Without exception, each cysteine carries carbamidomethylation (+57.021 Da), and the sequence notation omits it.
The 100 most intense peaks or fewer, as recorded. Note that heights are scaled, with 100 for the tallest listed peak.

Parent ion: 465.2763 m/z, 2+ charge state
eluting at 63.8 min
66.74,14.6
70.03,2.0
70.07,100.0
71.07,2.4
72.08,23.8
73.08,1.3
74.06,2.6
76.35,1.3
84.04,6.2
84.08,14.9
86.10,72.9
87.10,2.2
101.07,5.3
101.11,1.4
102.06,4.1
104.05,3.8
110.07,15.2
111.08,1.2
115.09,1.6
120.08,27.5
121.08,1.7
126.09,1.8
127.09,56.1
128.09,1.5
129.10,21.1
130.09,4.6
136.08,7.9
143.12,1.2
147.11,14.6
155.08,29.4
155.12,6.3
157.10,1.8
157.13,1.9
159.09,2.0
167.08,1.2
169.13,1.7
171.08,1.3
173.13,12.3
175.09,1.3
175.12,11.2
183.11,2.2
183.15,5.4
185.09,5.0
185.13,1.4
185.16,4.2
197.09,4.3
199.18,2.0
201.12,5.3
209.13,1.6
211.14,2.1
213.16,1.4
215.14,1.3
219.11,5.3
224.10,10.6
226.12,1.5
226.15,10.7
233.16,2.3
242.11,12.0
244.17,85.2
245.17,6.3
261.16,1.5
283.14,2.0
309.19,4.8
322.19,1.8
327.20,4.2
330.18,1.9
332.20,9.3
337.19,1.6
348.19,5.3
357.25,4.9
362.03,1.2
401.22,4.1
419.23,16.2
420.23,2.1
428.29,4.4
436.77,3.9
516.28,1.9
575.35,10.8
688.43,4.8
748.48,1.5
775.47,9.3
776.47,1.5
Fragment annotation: y1 +K at 147.11 | y2 +P at 244.17 | y3 +I at 357.25 | y4 +A at 428.29 | y5 +F at 575.35 | y6 +L at 688.43 | y7 +S at 775.47 | y8 2+ +P at 436.77 | b2 +GP at 155.08 | b3 +S at 242.11 | y1-H2O at 129.10 | y1-NH3 at 130.09 | y2-H2O at 226.15 | b3-H2O at 224.10 | b4-H2O at 337.19 | a2 at 127.09 | internal PS-CO at 157.10 | internal AI-CO at 157.13 | internal PS-H2O at 167.08 | internal SL-CO at 173.13 | internal SL-H2O at 183.11 | internal IP-CO at 183.15 | internal PS at 185.09 | internal AI at 185.13 | internal SL at 201.12 | internal IP at 211.14 | internal FA at 219.11 | internal LF-CO at 233.16 | internal LF at 261.16 | internal SLF-H2O at 330.18 | internal LFA at 332.20 | internal SLF at 348.19 | internal SLFA at 419.23 | internal PSLFA at 516.28 | imm P at 70.07 | imm K-NH3 at 84.08 | imm L/I at 86.10 | imm K at 101.11 | imm F at 120.08 | imm P 13C at 71.07 | imm L/I 13C at 87.10 | imm F 13C at 121.08 | a2 13C at 128.09 | y2 13C at 245.17 | internal SLFA 13C at 420.23 | y7 13C at 776.47
Ranking: {"GPSLFAIPK": "confident, 99%"}
Elemental formula: C45H72N10O11
Monoisotopic mass: 928.5382 Da
Intensity explained: 80%
Bond coverage: 8 of 8
From protein: Oxidoreductase, aldo/keto reductase family (MXAN_1098, Q1DDB5)
Protein positions: 232-240
Protein's organism: Myxococcus xanthus
Neutral mass: 928.538 Da
Order not shown by the fragments: none

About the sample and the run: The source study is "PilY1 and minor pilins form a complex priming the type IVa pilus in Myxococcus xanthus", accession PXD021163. The sample under study is from Myxococcus xanthus DK 1622. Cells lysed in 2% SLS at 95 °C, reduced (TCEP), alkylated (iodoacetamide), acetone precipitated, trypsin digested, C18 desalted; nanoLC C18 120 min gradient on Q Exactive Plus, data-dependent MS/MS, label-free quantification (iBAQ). The sample: strain: DK1622 derivative. enzyme=trypsin.